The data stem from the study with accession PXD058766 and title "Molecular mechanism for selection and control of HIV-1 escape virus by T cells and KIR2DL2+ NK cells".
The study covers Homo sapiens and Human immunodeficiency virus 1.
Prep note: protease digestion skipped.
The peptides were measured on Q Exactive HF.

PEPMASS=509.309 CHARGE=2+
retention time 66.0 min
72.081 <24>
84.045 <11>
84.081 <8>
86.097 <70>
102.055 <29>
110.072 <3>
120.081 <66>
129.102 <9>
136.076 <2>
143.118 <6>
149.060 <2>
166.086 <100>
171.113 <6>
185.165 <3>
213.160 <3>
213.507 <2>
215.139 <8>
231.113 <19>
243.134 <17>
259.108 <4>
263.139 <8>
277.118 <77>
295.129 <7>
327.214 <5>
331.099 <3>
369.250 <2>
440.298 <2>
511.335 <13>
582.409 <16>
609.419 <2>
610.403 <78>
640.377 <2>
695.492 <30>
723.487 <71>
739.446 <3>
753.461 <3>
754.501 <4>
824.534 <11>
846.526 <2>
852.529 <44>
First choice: AVRLAVIEF [99%]
Modified residues: none; Molecular formula: C48H80N12O12; Monoisotopic mass: 1016.6019 Da; Matched intensity: 90%; Backbone bonds with an ion: 7 of 8; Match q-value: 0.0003; Observed mass: 1016.603 Da
Marked peaks: y1 = 166.09, b6 = 610.40, y2-H2O = 277.12, b7 = 723.49, immonium L/I = 86.10, immonium F = 120.08, b8 = 852.53, a7 = 695.49, immonium E = 102.06, immonium V = 72.08, internal IE = 243.13, a6 = 582.41, b5 = 511.34, immonium E-H2O = 84.05, a8 = 824.53, internal IE-CO = 215.14, y2 = 295.13, a2 = 143.12, b2 = 171.11, b3 = 327.21, internal VI-CO = 185.17, internal VI = 213.16, b4 = 440.30